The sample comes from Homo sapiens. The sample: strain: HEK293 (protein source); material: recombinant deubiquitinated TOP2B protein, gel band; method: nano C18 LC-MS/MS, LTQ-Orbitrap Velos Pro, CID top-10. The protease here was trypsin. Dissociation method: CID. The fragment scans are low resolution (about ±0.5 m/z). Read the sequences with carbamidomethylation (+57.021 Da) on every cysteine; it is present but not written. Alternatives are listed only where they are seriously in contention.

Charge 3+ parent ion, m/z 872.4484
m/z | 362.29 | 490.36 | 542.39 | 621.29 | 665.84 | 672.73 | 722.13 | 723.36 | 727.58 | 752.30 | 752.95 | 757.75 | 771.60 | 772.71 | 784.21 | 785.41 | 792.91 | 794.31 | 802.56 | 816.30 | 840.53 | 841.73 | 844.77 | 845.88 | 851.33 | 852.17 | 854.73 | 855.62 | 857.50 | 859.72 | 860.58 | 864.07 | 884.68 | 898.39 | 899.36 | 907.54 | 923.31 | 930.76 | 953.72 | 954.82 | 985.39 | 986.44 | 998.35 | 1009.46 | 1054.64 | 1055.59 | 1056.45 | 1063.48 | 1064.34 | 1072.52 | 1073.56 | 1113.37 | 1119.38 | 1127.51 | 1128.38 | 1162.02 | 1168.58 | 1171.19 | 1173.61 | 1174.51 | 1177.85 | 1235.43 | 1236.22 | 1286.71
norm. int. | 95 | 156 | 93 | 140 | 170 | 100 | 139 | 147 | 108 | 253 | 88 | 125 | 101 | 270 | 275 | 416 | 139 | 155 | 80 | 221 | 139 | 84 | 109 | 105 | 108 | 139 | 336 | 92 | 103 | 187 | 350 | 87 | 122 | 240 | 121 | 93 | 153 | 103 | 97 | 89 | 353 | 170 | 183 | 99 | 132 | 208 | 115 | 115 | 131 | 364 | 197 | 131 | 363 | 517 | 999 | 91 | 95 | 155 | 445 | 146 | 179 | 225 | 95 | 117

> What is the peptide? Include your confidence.
KVYVPALIFGQLLTSSNYDDDEK
Match probability: 99%

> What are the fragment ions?
621.29  y5
898.39  y7
985.39  y8
1072.52  y9
1173.61  y10
1286.71  y11
792.91  y14++
923.31  y16++
1063.48  y19++
490.36  b4
771.60  b7
884.68  b8
722.13  b13++
772.71  b14++
816.30  b15++
859.72  b16++
998.35  b18++
1055.59  b19++
907.54  b17-H2O++
1113.37  y20++ or b20++
1235.43  b22++ or y22-H2O++
899.36  y7 isotope
986.44  y8 isotope
1073.56  y9 isotope
1174.51  y10 isotope

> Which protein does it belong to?
DNA topoisomerase 2-beta (TOP2B, Q02880), residues 155 to 177.

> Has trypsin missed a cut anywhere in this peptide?
Uncut after K1; total 1.

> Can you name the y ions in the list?
y5, y7, y8, y9, y10, y11, y14, y16 and y19.

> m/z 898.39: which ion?
At m/z 898.39 the ion is y7, which denotes the last 7 residues (NYDDDEK), charge 1+.